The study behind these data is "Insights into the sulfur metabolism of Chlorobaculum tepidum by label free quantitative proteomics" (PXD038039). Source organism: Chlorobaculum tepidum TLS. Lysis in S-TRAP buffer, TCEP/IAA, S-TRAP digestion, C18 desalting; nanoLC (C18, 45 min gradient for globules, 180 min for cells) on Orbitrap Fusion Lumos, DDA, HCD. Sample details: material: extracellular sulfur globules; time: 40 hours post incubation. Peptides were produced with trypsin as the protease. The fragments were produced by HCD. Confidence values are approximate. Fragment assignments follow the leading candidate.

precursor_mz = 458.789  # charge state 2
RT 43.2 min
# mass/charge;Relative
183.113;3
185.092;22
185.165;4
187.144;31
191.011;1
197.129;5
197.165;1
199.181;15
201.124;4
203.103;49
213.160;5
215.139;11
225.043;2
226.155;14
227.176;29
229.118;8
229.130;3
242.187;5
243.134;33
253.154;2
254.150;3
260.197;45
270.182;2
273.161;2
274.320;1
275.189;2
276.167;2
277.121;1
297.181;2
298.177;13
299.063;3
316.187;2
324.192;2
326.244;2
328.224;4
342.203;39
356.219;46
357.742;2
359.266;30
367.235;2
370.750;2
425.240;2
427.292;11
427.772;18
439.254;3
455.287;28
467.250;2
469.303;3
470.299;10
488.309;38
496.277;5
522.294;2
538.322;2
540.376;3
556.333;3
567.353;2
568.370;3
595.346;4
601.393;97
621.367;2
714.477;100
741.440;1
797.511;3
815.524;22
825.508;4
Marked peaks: y2 +LK at 260.197, y3 +V at 359.266, y4 +E at 488.309, y5 +L at 601.393, y6 +I at 714.477, y6++ at 357.742, y7 +T at 815.524, b2 +TT at 203.103, b3 +I at 316.187, y2-H2O at 242.187, y4-H2O at 470.299, y7-H2O at 797.511, b2-H2O at 185.092, b3-H2O at 298.177, internal VL-CO at 185.165, internal TI-CO at 187.144, internal TI-H2O at 197.129, internal IL-CO at 199.181, internal EV-CO at 201.124, internal VL at 213.160, internal TI at 215.139, internal IL at 227.176, internal EV at 229.118, internal LE at 243.134, internal LEV-H2O at 324.192, internal TIL at 328.224, internal LEV at 342.203, internal ILE at 356.219, internal ILEV at 455.287
Hits:
#1 TTILEVLK [0.99]
PTMs: none; Calculated monoisotopic mass: 915.5641 Da; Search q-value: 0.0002; Source protein: Helix-turn-helix type 11 domain-containing protein (CT1067, Q8KDI3); Position in protein: 5-12; Observed mass: 915.563 Da; Order not shown by the fragments: L7-K8